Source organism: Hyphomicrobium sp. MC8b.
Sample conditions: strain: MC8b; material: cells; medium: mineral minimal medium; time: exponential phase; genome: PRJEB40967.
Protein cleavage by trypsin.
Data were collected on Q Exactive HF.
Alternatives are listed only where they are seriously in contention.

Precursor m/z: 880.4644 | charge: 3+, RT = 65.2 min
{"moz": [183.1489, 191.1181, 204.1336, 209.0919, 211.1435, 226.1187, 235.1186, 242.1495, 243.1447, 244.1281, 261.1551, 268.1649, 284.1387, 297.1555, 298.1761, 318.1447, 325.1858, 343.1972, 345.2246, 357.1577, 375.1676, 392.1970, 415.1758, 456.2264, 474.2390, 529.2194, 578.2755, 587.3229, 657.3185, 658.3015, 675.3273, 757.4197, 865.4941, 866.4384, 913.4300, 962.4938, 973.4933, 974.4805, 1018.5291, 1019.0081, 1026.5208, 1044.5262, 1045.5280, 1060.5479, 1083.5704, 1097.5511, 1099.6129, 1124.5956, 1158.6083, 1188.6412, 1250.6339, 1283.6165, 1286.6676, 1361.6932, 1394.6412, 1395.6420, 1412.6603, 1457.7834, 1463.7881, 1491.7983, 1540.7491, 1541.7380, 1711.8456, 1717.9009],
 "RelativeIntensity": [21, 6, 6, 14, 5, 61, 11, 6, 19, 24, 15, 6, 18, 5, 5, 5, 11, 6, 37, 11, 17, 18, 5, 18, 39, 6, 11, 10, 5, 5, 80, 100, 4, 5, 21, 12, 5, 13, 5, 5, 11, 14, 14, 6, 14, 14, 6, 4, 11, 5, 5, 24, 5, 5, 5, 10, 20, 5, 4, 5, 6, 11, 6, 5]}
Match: MDKVLQTLGLKEGEAITHPWMNK
Match confidence: almost certain
Formula: C117H191N31O34S2; Theoretical neutral mass: 2638.3611 Da; Share of listed intensity explained: 52%; Bond coverage: 13 of 22; Source protein: Protein translocase subunit SecA (secA, N0B8Y0); Protein positions: 651-673; Precursor neutral mass: 2638.371 Da
Marked peaks:
235.1186	int(HP)
242.1495	int(LQ)
243.1447	y2-H2O
244.1281	y2-NH3
261.1551	y2
284.1387	int(PW)
343.1972	int(DKV)
357.1577	b3-H2O
375.1676	b3
392.1970	y3
415.1758	int(PWM)
456.2264	b4-H2O
474.2390	b4
529.2194	int(PWMN)
578.2755	y4
587.3229	b5
658.3015	y5-NH3
675.3273	y5
913.4300	y7
1018.5291	y18-NH3++
1026.5208	y8
1083.5704	y19++
1097.5511	y9
1099.6129	b10
1124.5956	b20++
1188.6412	y21-NH3++
1283.6165	y11
1394.6412	y12-H2O
1395.6420	y12-NH3
1412.6603	y12
1540.7491	y13